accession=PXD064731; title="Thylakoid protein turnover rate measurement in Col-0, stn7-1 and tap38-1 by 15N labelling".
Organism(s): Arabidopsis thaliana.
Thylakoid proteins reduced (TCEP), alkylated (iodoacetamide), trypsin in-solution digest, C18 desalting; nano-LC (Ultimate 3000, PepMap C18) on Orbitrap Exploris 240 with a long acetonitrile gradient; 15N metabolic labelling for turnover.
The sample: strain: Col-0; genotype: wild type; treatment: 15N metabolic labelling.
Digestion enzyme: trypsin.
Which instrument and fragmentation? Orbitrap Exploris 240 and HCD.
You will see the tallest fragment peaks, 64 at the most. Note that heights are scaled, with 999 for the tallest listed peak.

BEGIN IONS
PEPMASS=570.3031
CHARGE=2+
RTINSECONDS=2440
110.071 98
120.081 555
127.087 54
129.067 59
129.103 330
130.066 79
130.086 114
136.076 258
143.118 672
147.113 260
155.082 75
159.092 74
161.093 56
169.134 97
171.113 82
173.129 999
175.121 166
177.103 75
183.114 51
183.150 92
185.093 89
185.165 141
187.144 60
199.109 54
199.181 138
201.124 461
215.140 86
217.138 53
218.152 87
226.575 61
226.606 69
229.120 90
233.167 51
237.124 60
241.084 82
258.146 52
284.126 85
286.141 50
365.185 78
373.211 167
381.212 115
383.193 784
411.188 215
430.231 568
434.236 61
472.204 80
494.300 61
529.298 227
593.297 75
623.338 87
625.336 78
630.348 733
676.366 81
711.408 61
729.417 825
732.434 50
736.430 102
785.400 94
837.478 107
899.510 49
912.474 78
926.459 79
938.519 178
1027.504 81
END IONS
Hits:
1) [Gln->pyro-Glu]-QEGIVTVGPEK (99%)
Modifications: cyclisation to pyroglutamate on the N-terminus | Molecular formula: C50H82N12O18 | Monoisotopic mass: 1138.5870 Da | Precursor mass error: +4.1 ppm | Matched intensity: 41% | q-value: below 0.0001 | Measured neutral mass: 1138.592 Da
Identified fragments: 729.417 y7 | 383.193 a4 | 630.348 y6 | 430.231 y4 | 129.103 y1-H2O | 147.113 y1 | 529.298 y5 | 411.188 b4 | 373.211 y3 | 130.086 y1-NH3 | 284.126 int. GPE | 241.084 b2 | 593.297 b6-H2O | 711.408 y7-H2O | 258.146 y2-H2O
Probable second peptide in the scan: SLTTLEIYAK (2+), giving 201.124 b2 | 218.152 y2 | 381.212 y3 | 494.300 y4 | 623.338 y5 | 736.430 y6 | 837.478 y7 | 938.519 y8